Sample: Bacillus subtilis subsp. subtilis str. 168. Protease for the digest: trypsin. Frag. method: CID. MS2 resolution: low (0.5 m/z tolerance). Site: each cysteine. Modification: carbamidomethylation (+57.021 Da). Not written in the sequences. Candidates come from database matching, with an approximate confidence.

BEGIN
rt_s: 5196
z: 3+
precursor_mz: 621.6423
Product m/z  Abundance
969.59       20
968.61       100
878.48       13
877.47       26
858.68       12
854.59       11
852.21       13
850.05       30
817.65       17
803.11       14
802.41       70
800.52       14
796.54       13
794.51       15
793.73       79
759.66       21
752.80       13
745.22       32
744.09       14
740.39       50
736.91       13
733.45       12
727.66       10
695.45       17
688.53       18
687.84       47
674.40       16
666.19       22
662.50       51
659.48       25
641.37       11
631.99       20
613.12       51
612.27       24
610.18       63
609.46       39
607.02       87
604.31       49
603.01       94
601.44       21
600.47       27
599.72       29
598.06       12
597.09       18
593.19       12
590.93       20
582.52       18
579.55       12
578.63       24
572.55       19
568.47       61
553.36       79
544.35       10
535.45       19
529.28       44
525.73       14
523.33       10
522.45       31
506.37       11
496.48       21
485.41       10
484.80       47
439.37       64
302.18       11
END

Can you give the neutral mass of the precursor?
Computed: 1861.905 Da. Method: (m/z − 1.00728) × 3.

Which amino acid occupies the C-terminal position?
Lysine, K.

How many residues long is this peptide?
Peptide length = 16 residues.

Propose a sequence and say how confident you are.
QMDNGLVHPAYDYVLK, 99%

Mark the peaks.
y8^2 484.80 | y4 522.45 | y4 M+1 523.33 | y9^2 553.36 | y10^2 603.01 | b6-H2O 641.37 | y11^2 or b6 659.48 | y12^2 687.84 | b7-H2O 740.39 | y13^2 745.22 | y6 800.52 | b14^2 or y14^2 802.41 | y8 968.61 | y8 M+1 969.59

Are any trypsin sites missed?
No missed cleavages.